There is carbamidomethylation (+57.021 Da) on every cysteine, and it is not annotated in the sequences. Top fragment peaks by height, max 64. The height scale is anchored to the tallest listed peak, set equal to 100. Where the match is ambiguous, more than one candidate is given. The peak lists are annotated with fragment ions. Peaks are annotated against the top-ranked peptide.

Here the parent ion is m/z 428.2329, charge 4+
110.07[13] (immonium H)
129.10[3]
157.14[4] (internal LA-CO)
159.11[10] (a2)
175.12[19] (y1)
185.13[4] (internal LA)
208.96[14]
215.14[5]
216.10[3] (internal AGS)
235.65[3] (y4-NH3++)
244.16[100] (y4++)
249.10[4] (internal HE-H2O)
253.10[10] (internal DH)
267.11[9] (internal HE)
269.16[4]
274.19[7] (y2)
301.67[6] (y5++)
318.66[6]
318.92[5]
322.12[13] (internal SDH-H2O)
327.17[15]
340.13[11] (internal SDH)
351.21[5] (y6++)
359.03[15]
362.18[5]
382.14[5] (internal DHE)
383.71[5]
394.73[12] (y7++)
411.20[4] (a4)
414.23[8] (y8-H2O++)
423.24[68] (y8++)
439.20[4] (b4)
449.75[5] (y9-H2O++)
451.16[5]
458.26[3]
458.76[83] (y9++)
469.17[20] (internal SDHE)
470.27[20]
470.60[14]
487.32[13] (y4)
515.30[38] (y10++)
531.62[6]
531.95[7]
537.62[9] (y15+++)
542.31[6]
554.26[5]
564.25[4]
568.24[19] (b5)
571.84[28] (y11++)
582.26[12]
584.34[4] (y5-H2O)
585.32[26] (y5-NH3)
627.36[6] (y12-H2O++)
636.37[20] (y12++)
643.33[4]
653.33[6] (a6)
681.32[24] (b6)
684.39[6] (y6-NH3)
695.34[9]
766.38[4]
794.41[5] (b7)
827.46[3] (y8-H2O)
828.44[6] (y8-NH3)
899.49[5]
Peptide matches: {"VSDHEILAGSVDGRVR": 0.99}
Mods: none; Elemental formula: C71H120N24O25; Calculated monoisotopic mass: 1708.8856 Da; Bonds covered: 12 of 15; Protein match: WD repeat domain-containing protein 83 (WDR83, Q9BRX9); Location: 161-176; Taxon: Homo sapiens; Neutral mass: 1708.902 Da

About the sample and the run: The sample material stems from Homo sapiens. Proteolysis: trypsin. Fragmentation method: HCD.